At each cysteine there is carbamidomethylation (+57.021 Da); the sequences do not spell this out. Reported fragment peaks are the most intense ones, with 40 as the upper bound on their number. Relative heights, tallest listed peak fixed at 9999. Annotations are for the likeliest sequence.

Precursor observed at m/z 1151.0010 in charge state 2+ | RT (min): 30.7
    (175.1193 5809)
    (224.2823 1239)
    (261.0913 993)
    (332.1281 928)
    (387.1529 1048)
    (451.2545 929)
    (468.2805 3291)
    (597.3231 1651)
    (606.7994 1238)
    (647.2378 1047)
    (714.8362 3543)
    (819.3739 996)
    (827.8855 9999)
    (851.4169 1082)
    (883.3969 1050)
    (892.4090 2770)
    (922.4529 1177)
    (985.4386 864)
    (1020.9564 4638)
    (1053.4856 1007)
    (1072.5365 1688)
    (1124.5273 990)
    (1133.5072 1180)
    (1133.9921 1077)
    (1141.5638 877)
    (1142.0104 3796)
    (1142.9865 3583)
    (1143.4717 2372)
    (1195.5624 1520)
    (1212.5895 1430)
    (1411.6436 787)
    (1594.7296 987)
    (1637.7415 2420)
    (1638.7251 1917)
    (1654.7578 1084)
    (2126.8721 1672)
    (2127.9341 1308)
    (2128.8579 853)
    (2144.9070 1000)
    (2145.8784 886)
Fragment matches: 175.12 y1; 468.28 y3; 597.32 y4; 1141.56 y10; 1212.59 y11; 606.80 y11^2+; 714.84 y13^2+; 1654.76 y15; 827.89 y15^2+; 892.41 y16^2+; 985.44 y18^2+; 1020.96 y19^2+; 261.09 b2; 332.13 b3; 647.24 b6; 2126.87 b20; 451.25 y3-17; 851.42 y7-17; 922.45 y8-17; 1053.49 y9-17; 1124.53 y10-17; 1195.56 y11-17; 1411.64 y13-17; 1637.74 y15-17; 819.37 y15-17^2+; 883.40 y16-18^2+; 387.15 internal EAGE
Candidate peptides:
#1 MEAGEEPESEAAMAAAEEHRR (99%)
PTMs: none; Elemental formula: C91H145N29O37S2; Calculated mass: 2299.9798 Da; Precursor mass error: +3.3 ppm; Intensity explained: 71%; Precursor neutral mass: 2299.987 Da; Termini: one end was not made by the enzyme

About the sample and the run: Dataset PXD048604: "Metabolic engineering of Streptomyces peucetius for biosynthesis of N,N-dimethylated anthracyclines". Organism: Streptomyces peucetius subsp. caesius. Digested with trypsin. The instrument was Q Exactive HF, and the fragmentation method was HCD.